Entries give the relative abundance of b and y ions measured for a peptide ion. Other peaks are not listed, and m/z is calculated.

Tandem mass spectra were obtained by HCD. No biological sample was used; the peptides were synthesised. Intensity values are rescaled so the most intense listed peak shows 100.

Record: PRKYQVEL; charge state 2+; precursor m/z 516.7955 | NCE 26
132.102	7	y1
254.161	5	b2
261.145	10	y2
337.193	6	b5++
360.213	4	y3
382.256	4	b3
386.727	31	b6++
451.248	100	b7++
468.269	2	y7++
545.319	5	b4
673.378	22	b5
772.446	31	b6
901.489	7	b7

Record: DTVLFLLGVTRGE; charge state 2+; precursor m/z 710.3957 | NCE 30
148.060	3	y1
205.082	3	y2
217.082	8	b2
316.150	32	b3
361.183	8	y3
429.234	24	b4
462.231	18	y4
561.299	17	y5
576.303	17	b5
618.321	100	y6
689.387	14	b6
731.405	55	y7
802.471	4	b7
844.489	45	y8
859.492	3	b8
991.557	48	y9
1104.641	19	y10
1215.710	4	b11

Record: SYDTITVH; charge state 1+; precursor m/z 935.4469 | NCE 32
156.077	100	y1
251.103	24	b2
255.145	48	y2
356.193	58	y3
366.130	27	b3
467.177	56	b4
469.277	12	y4
570.325	12	y5
580.261	12	b5
681.309	20	b6
780.377	6	b7

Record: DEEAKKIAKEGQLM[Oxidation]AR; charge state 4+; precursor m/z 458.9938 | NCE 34
175.119	33	y1
197.099	5	y3++
245.077	97	b2
246.156	82	y2
253.641	23	y4++
317.671	1	y5++
374.119	22	b3
378.210	2	y10+++
393.191	100	y3
407.719	10	b7++
420.908	7	y11+++
443.237	27	b8++
445.157	9	b4
463.606	17	y12+++
474.750	33	y8++
487.285	36	y13+++
506.276	58	y4
507.285	17	b9++
510.269	77	y9++
530.299	55	y14+++
566.811	44	y10++
571.806	5	b10++
573.314	23	y15+++
600.317	6	b11++
630.858	36	y11++
634.334	8	y5
664.346	17	b12++
691.356	28	y6
694.906	7	y12++
701.346	9	b6
720.888	5	b13++
730.424	5	y13++
814.430	2	b7
820.398	26	y7
885.468	2	b8
948.493	2	y8
1019.530	2	y9